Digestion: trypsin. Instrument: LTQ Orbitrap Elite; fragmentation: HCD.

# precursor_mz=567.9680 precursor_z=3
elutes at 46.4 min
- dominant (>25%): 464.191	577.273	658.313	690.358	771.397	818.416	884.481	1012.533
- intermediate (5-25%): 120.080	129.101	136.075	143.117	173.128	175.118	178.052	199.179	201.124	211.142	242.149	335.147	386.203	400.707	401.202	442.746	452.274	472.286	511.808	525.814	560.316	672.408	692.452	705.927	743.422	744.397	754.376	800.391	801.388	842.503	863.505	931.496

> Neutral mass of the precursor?
Computed: 1700.882 Da. Method: (m/z − 1.00728) × 3.

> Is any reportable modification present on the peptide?
Yes. To report: carbamidomethylation on C14.

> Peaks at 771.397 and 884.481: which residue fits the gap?
A residue mass of 113.084, that of leucine or isoleucine (L/I), matches the observed gap of 113.084.

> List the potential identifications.
  KGATGENLLQLLEC(+57.02)R (prob. 99%)

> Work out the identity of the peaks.
175.118 → y_1
335.147 → y_2
464.191 → y_3
577.273 → y_4
690.358 → y_5
818.416 → y_6
931.496 → y_7
658.313 → b_7
771.397 → b_8
386.203 → b_8++
884.481 → b_9
442.746 → b_9++
1012.533 → b_10
801.388 → y_6-NH3
400.707 → y_6-H2O++
401.202 → y_6-NH3++
120.080 → b_3-H2O++
754.376 → b_8-NH3
242.149 → internal-LQ

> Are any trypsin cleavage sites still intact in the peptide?
Uncut after K1; total 1.

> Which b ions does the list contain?
b7, b8, b9 and b10.

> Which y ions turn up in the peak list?
y1, y2, y3, y4, y5, y6 and y7.

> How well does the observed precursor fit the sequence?
The m/z calculates to 567.9699, so the error is -3.4 ppm.